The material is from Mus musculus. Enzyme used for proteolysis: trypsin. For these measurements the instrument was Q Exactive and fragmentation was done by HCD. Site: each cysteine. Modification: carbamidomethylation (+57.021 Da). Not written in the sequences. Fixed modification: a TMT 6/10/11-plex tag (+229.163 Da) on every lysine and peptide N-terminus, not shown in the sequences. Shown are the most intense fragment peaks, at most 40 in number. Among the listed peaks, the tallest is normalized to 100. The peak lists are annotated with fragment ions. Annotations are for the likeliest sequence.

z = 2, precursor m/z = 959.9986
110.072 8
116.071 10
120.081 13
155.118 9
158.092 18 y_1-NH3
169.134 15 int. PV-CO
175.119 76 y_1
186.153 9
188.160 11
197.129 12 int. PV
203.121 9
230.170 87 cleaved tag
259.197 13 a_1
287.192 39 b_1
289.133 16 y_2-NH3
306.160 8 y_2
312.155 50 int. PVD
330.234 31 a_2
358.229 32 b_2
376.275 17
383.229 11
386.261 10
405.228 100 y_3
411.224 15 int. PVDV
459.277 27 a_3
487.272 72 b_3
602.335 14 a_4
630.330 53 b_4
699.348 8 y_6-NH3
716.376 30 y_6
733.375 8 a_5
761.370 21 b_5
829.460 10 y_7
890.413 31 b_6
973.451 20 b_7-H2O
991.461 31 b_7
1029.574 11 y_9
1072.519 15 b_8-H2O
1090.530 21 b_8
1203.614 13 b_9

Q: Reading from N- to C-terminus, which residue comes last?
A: Arginine, i.e. R.

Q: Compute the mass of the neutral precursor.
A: Computed: 1917.983 Da. Method: (m/z − 1.00728) × 2.

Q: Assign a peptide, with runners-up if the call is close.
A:
1) GAEE(me)METVIPVDVMR - very likely, 90%

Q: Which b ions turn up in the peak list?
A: b1, b2, b3, b4, b5, b6, b7, b8 and b9.

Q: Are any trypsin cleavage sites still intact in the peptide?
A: Missed sites: 0.

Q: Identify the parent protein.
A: Parkinson disease protein 7 homolog (Park7, Q99LX0), residues 13 to 27.